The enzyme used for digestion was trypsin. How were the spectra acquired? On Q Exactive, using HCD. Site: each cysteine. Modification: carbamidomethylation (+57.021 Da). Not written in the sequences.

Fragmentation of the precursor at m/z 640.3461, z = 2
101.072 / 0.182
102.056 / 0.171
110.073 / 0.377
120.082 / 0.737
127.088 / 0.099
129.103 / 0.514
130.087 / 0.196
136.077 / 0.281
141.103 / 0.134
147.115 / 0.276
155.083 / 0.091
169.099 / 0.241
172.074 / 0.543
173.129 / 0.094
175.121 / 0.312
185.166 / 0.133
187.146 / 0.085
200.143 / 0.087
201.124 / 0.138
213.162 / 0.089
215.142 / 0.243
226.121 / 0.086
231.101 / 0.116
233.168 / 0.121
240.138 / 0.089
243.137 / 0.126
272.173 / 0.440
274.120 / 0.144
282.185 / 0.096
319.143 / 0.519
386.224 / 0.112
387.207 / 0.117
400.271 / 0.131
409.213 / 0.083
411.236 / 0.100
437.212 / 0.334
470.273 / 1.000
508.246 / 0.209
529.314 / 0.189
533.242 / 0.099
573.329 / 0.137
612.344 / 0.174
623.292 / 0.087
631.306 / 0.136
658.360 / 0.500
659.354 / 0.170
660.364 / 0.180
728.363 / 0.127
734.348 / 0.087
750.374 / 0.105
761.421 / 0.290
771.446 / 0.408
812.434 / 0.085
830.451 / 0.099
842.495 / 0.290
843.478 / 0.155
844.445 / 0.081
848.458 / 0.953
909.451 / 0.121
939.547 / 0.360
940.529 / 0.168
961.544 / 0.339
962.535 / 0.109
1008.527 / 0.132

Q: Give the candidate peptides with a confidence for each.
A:
1) GNFISTSTSLPR (confident)

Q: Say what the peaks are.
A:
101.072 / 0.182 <unassigned>
102.056 / 0.171 <unassigned>
110.073 / 0.377 <unassigned>
120.082 / 0.737 <imm. F>
127.088 / 0.099 <unassigned>
129.103 / 0.514 <unassigned>
130.087 / 0.196 <unassigned>
136.077 / 0.281 <unassigned>
141.103 / 0.134 <unassigned>
147.115 / 0.276 <unassigned>
155.083 / 0.091 <unassigned>
169.099 / 0.241 <unassigned>
172.074 / 0.543 <b2>
173.129 / 0.094 <unassigned>
175.121 / 0.312 <y1>
185.166 / 0.133 <unassigned>
187.146 / 0.085 <unassigned>
200.143 / 0.087 <unassigned>
201.124 / 0.138 <unassigned>
213.162 / 0.089 <unassigned>
215.142 / 0.243 <unassigned>
226.121 / 0.086 <unassigned>
231.101 / 0.116 <unassigned>
233.168 / 0.121 <unassigned>
240.138 / 0.089 <unassigned>
243.137 / 0.126 <unassigned>
272.173 / 0.440 <y2>
274.120 / 0.144 <unassigned>
282.185 / 0.096 <unassigned>
319.143 / 0.519 <b3>
386.224 / 0.112 <unassigned>
387.207 / 0.117 <unassigned>
400.271 / 0.131 <unassigned>
409.213 / 0.083 <unassigned>
411.236 / 0.100 <unassigned>
437.212 / 0.334 <unassigned>
470.273 / 1.000 <unassigned>
508.246 / 0.209 <unassigned>
529.314 / 0.189 <unassigned>
533.242 / 0.099 <unassigned>
573.329 / 0.137 <unassigned>
612.344 / 0.174 <unassigned>
623.292 / 0.087 <unassigned>
631.306 / 0.136 <unassigned>
658.360 / 0.500 <unassigned>
659.354 / 0.170 <unassigned>
660.364 / 0.180 <y6>
728.363 / 0.127 <unassigned>
734.348 / 0.087 <unassigned>
750.374 / 0.105 <unassigned>
761.421 / 0.290 <y7>
771.446 / 0.408 <unassigned>
812.434 / 0.085 <unassigned>
830.451 / 0.099 <y8-18>
842.495 / 0.290 <unassigned>
843.478 / 0.155 <unassigned>
844.445 / 0.081 <unassigned>
848.458 / 0.953 <y8>
909.451 / 0.121 <unassigned>
939.547 / 0.360 <unassigned>
940.529 / 0.168 <unassigned>
961.544 / 0.339 <y9>
962.535 / 0.109 <unassigned>
1008.527 / 0.132 <b10>

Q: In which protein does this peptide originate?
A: U3 small nucleolar RNA-associated protein 18 homolog (UTP18, Q9Y5J1), residues 222 to 233.